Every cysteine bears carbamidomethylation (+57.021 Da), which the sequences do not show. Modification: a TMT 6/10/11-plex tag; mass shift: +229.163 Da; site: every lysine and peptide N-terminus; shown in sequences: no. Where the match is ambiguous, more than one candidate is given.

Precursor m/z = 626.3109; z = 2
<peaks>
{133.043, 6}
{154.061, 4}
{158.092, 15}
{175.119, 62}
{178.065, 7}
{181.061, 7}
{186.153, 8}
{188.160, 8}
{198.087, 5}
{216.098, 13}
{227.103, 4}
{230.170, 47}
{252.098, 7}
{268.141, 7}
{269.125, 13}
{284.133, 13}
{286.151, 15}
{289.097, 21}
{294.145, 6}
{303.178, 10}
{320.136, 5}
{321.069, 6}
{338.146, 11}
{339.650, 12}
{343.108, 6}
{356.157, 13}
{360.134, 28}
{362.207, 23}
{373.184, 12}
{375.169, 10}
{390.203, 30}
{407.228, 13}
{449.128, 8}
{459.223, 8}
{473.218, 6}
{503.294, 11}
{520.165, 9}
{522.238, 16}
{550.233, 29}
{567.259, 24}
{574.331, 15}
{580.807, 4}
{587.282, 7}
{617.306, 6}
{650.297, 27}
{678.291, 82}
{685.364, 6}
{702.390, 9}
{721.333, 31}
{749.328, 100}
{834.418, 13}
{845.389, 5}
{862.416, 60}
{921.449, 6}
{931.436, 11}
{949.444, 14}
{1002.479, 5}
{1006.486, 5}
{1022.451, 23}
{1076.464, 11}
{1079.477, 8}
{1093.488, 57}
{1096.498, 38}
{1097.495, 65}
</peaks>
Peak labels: 175.12 [y1 +R], 303.18 [y2 +Q], 503.29 [y4 +LS], 574.33 [y5 +A], 702.39 [y6 +Q], 390.20 [b1 +C], 550.23 [b2 +C], 678.29 [b3 +Q], 749.33 [b4 +A], 862.42 [b5 +L], 949.44 [b6 +S], 158.09 [y1-NH3], 286.15 [y2-NH3], 373.18 [y3-NH3], 685.36 [y6-NH3], 845.39 [b5-NH3], 931.44 [b6-H2O], 362.21 [a1], 522.24 [a2], 650.30 [a3], 721.33 [a4], 834.42 [a5], 921.45 [a6], 617.31 [prec-H2O^2], 198.09 [internal-SQ-H2O], 216.10 [internal-SQ], 289.10 [internal-CQ], 360.13 [internal-CQA], 473.22 [internal-CQAL], 133.04 [C(cam) immonium], 230.17 [intact tag]
Proposed peptide: CCQALSQR
Confidence in the match: 0.99
Close rivals: none
Formula: C46[13C]4H87N16[15N]O16S2
Monoisotopic mass: 1250.6063 Da
Share of listed intensity explained: 63%
Cleavages seen: 7 of 7
From protein: Metaxin 2 (Mtx2, A0A8I5ZX94)
Measured neutral mass: 1250.607 Da
Order not shown by the fragments: none

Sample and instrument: organism=Rattus norvegicus. Sample details: material: whole brain. Proteolysis was carried out with trypsin. Fragmentation was carried out by HCD, with Orbitrap Fusion as the instrument.